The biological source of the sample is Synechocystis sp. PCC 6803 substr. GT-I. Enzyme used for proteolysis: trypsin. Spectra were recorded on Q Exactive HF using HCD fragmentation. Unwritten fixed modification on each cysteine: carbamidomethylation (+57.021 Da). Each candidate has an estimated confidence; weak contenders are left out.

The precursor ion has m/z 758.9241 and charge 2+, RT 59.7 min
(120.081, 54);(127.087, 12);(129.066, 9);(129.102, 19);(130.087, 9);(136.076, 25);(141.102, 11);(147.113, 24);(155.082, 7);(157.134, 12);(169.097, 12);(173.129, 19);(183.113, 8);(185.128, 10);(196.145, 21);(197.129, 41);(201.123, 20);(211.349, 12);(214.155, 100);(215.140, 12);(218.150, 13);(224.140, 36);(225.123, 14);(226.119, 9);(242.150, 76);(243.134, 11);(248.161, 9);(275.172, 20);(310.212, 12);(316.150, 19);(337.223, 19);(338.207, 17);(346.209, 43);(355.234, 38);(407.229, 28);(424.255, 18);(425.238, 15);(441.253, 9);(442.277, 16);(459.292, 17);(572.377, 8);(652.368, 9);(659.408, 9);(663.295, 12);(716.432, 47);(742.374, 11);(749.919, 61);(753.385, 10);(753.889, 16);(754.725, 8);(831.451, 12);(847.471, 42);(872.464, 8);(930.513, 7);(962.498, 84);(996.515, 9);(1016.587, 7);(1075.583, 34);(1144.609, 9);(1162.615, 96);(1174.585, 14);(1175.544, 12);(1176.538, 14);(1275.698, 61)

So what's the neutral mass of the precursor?
M = (m/z − 1.00728) × 2 = 1515.834 Da.

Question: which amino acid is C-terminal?
Lysine [K].

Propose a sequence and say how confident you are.
QLISLDMGSLIAGAK 99%

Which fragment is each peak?
AG internal 129.066
y_1-H2O 129.102
y_1-NH3 130.087
y_1 147.113
IA-CO internal 157.134
IA internal 185.128
y_2-NH3 201.123
a_2 214.155
y_2 218.150
b_2-H2O 224.140
b_2-NH3 225.123
b_2 242.150
y_3 275.172
SLD internal 316.150
b_3-H2O 337.223
b_3-NH3 338.207
y_4 346.209
b_3 355.234
b_4-H2O 424.255
b_4-NH3 425.238
y_5 459.292
y_6 572.377
b_6-H2O 652.368
y_7 659.408
y_8 716.432
prec-H2O 2+ 749.919
y_9 847.471
y_10 962.498
y_11 1075.583
y_12-H2O 1144.609
y_12 1162.615
y_13 1275.698

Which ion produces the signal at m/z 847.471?
That peak, m/z 847.471, is y_9: the last 9 residues (MGSLIAGAK), charge 1+.

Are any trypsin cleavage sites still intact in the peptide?
No missed cleavages.